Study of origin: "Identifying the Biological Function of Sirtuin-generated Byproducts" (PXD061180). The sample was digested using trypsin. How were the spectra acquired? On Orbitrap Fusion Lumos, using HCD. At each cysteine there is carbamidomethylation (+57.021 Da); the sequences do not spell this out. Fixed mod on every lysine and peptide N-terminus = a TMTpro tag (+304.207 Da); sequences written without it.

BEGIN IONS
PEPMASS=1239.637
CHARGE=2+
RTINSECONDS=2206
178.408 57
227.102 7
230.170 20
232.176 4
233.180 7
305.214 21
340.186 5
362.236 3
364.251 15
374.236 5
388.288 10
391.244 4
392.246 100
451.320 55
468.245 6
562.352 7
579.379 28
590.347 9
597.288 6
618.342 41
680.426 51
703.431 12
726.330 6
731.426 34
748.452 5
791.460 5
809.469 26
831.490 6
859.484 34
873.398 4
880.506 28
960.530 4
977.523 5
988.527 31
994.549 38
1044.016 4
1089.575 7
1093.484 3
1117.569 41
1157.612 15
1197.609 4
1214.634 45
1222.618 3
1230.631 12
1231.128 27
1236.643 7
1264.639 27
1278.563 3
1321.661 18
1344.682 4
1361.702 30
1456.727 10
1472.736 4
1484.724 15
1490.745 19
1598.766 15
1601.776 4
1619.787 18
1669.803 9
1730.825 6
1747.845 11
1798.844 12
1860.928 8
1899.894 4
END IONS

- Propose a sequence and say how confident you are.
  SPELQEEFGYNAETQK (99%)

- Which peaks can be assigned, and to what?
  227.102 → int PE
305.214 → cleaved tag
340.186 → int PEL
364.251 → a1
392.246 → b1
451.320 → y1
468.245 → int PELQ
562.352 → y2-17
579.379 → y2
590.347 → a3
597.288 → int PELQE
618.342 → b3
680.426 → y3
703.431 → a4
726.330 → int PELQEE
731.426 → b4
791.460 → y4-18
809.469 → y4
831.490 → a5
859.484 → b5
880.506 → y5
960.530 → a6
977.523 → y6-17
988.527 → b6
994.549 → y6
1044.016 → y15^2+
1089.575 → a7
1117.569 → b7
1157.612 → y7
1197.609 → y8-17
1214.634 → y8
1230.631 → parent-18^2+
1231.128 → parent-17^2+
1236.643 → a8
1264.639 → b8
1321.661 → b9
1344.682 → y9-17
1361.702 → y9
1456.727 → a10
1472.736 → y10-18
1484.724 → b10
1490.745 → y10
1598.766 → b11
1601.776 → y11-18
1619.787 → y11
1669.803 → b12
1730.825 → y12-17
1747.845 → y12
1798.844 → b13
1860.928 → y13
1899.894 → b14

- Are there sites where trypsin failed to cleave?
  The peptide contains none.

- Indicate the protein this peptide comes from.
  Arfaptin-2 (ARFIP2, P53365), residues 175 to 190.

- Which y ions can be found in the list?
  y1, y2, y3, y4, y5, y6, y7, y8, y9, y10, y11, y12, y13 and y15.